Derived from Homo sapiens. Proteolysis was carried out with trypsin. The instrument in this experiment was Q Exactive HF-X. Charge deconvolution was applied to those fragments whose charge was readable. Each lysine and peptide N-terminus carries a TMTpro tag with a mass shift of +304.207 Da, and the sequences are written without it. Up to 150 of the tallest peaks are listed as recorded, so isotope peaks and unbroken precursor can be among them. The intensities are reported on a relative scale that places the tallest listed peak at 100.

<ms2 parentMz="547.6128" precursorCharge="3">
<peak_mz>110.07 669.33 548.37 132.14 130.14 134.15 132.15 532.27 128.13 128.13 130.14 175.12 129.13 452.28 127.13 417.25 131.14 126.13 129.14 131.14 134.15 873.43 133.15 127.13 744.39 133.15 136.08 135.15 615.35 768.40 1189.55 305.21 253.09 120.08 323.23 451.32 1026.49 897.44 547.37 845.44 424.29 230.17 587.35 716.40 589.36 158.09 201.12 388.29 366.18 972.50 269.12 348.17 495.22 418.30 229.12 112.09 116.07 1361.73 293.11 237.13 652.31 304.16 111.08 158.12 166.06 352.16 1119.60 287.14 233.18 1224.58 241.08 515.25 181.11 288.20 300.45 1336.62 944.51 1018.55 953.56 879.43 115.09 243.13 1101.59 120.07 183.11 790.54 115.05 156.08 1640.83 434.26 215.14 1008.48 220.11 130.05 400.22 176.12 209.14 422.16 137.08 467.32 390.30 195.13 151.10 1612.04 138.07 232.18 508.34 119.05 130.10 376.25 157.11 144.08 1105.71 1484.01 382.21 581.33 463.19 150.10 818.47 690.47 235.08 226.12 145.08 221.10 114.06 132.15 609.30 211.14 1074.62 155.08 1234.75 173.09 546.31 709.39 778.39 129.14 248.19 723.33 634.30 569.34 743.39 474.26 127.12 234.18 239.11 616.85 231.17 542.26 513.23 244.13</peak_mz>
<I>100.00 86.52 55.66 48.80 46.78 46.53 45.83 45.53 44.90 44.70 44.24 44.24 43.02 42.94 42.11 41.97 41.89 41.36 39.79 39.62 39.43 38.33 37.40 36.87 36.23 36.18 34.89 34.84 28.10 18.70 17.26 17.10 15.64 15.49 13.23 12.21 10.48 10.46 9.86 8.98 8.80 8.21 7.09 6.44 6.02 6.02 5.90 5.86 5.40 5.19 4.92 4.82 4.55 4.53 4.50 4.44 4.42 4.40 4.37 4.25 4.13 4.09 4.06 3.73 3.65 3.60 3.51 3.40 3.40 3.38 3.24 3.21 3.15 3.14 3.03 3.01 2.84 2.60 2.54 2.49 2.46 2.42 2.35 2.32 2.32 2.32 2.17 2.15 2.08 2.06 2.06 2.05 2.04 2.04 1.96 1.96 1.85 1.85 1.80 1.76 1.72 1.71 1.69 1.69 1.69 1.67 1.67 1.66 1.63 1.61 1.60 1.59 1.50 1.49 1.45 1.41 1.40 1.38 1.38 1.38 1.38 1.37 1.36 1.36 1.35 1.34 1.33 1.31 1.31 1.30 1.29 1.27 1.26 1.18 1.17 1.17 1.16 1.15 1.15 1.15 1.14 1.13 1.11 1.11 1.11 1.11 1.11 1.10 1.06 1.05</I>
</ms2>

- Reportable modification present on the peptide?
  No modifications to list.

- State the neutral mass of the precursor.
  First m/z − 1.00728, then × 3: 1639.817 Da.

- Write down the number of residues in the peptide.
  Peptide length = 10 residues.

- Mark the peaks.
  y1 +R = 175.12 | y2 +E = 304.16 | y3 +L = 417.25 | y4 +D = 532.27 | y5 +H = 669.33 | y6 +V = 768.40 | y7 +E = 897.44 | y8 +E = 1026.49 | y9 +Y = 1189.55 | b1 +F = 452.28 | b2 +Y = 615.35 | b3 +E = 744.39 | b4 +E = 873.43 | b5 +V = 972.50 | b7 +HD = 1224.58 | y1-H2O = 157.11 | y1-NH3 = 158.09 | y2-NH3 = 287.14 | y3-NH3 = 400.22 | y4-NH3 = 515.25 | y5-NH3 = 652.31 | y7-H2O = 879.43 | y8-H2O = 1008.48 | a1 = 424.29 | a2 = 587.35 | a3 = 716.40 | a4 = 845.44 | a5 = 944.51 | p = 1640.83 | EV-CO internal = 201.12 | VH-CO internal = 209.14 | LE-CO internal = 215.14 | EV internal = 229.12 | VH internal = 237.13 | LE internal = 243.13 | HD internal = 253.09 | YE internal = 293.11 | EVH-H2O internal = 348.17 | VHD internal = 352.16 | EVH internal = 366.18 | YEE internal = 422.16 | EEVH internal = 495.22 | imm. H = 110.07 | imm. R-NH3 = 112.09 | imm. F = 120.08 | imm. Y = 136.08 | cleaved tag = 305.21 | tag reporter = 126.13 | tag reporter = 127.12 | tag reporter = 127.13 | tag reporter = 127.13 | tag reporter = 128.13 | tag reporter = 128.13 | tag reporter = 129.13 | tag reporter = 129.14 | tag reporter = 129.14 | tag reporter = 130.14 | tag reporter = 130.14 | tag reporter = 131.14 | tag reporter = 131.14 | tag reporter = 132.14 | tag reporter = 132.15 | tag reporter = 132.15 | tag reporter = 133.15 | tag reporter = 133.15 | tag reporter = 134.15 | tag reporter = 134.15 | tag reporter = 135.15 | imm. H 13C = 111.08 | imm. Y 13C = 137.08 | y1 13C = 176.12

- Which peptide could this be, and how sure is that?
  FYEEVHDLER - 99%

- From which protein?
  Nucleosome assembly protein 1-like 4 (NAP1L4, Q99733), residues 84 to 93 (not unique: other genes encoding it, 1).

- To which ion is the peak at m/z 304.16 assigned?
  At m/z 304.16: y2, corresponding to the last 2 residues (ER), charge 1+.

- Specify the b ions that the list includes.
  b1, b2, b3, b4, b5 and b7.